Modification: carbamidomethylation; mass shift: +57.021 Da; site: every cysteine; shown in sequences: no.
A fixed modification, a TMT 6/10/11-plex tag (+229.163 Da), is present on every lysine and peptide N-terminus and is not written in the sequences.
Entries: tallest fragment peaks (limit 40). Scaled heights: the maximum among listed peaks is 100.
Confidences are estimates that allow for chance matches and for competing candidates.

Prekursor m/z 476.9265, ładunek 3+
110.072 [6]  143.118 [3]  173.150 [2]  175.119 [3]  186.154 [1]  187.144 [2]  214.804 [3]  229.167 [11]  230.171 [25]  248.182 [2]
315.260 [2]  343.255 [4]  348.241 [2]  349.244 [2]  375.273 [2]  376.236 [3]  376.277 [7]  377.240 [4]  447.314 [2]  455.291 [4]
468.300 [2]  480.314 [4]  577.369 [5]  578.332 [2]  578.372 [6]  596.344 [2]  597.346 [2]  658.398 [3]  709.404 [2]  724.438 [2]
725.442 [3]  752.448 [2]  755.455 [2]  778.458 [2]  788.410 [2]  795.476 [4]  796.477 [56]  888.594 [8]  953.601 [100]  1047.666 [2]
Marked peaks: 110.072 H immonium | 175.119 y1 | 230.171 intact tag | 315.260 a1 | 343.255 b1 | 480.314 b2 | 577.369 b3 | 788.410 y7-CH4SO
Matches:
1) LHPCVM(+15.99)ASLR: fairly high, 90%
Modifications: oxidation on M6
Calculated monoisotopic mass: 1427.7580 Da
Matched intensity: 17%
Bond coverage: 4 of 9
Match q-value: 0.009
Protein: All-trans-retinol 13,14-reductase (RETSAT, Q6NUM9)
Protein's organism: Homo sapiens
Precursor neutral mass: 1427.758 Da
Residues the ladder does not order: C4-L9

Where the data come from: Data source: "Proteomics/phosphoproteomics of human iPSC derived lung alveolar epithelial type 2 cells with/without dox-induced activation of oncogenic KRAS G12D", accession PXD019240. Derived from Homo sapiens. Digestion: trypsin. Tandem mass spectra were obtained on Q Exactive HF-X. Processing: isotope clusters collapsed and converted to charge 1; other peaks left as measured.